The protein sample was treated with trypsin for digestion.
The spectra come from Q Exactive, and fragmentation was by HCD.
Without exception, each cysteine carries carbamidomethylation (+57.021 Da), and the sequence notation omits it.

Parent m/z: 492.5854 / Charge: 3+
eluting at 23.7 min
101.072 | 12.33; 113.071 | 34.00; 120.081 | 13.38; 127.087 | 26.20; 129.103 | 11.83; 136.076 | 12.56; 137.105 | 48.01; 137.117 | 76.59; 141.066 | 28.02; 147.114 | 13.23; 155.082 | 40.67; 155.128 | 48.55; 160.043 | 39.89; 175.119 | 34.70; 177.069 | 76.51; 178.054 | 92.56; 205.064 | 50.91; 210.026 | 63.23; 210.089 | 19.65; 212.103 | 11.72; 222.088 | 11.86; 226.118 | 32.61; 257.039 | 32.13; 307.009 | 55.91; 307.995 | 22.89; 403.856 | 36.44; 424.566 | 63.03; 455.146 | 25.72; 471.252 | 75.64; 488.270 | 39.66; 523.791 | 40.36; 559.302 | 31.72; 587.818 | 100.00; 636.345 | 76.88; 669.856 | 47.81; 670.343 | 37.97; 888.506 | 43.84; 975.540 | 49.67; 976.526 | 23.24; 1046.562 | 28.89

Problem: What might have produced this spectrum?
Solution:
1. M(ox)GPGAASGGER(+10)PNLK(+8), confident, 99%

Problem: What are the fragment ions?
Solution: 155.128 = y1; 888.506 = y8; 975.540 = y9; 488.270 = y9++; 1046.562 = y10; 523.791 = y10++; 559.302 = y11++; 587.818 = y12++; 636.345 = y13++; 424.566 = y13+++; 205.064 = b2; 137.117 = y1-H2O; 141.066 = b2-CH4SO; 177.069 = a2; 471.252 = prec-CH4SO+++; 212.103 = internal GPG; 226.118 = internal PGA